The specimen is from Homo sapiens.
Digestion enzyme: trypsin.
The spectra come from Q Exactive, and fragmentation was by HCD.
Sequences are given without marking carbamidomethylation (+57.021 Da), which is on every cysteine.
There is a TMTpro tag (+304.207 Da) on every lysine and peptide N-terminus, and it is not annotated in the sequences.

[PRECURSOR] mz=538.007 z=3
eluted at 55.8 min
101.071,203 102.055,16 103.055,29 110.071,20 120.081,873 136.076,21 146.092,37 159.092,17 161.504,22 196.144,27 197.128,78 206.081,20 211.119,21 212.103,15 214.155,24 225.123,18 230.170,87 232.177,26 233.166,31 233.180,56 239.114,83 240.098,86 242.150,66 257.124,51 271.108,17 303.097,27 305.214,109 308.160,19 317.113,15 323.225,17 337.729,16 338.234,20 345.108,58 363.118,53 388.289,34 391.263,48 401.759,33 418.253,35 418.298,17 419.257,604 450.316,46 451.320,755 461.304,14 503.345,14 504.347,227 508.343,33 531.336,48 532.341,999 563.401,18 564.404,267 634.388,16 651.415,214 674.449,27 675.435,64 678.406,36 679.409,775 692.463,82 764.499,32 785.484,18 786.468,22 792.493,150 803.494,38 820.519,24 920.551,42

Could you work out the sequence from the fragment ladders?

With m/z 538.007 and charge 3+, the precursor has a neutral mass of 1610.999 Da.

y fragments, read from the C-terminus, starting with one water and one proton (19.018):
y1 451.320: +432.302 = K(+304.21)
y2 564.404: +113.084 = L/I
y3 692.463: +128.059 = Q
y4 820.519: +128.056 = Q
Last y ion to whole peptide (MH+): 791.49 = residues left unassigned

The b ladder begins at 1.007 (a proton) and is read from the N-terminus:
b1 419.257: +418.250 = N with the terminal +304.21
b2 532.341: +113.084 = L/I
b3 679.409: +147.068 = F
b4 792.493: +113.084 = L/I
b5 920.551: +128.058 = Q
Last b ion to whole peptide (MH+, less water): 673.44 = residues left unassigned

Peptide: NLFIQQIK | calculated mass: 1611.001 Da. Telling L from I takes more than these masses.

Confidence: very high, 99%
Annotation: 451.320 y1, 564.404 y2, 692.463 y3, 820.519 y4, 419.257 b1, 532.341 b2, 679.409 b3, 792.493 b4, 920.551 b5, 674.449 y3-H2O, 675.435 y3-NH3, 803.494 y4-NH3, 391.263 a1, 504.347 a2, 651.415 a3, 764.499 a4, 214.155 int IQ-CO, 242.150 int IQ, 257.124 int QQ, 101.071 imm(Q), 120.081 imm(F), 305.214 tag ion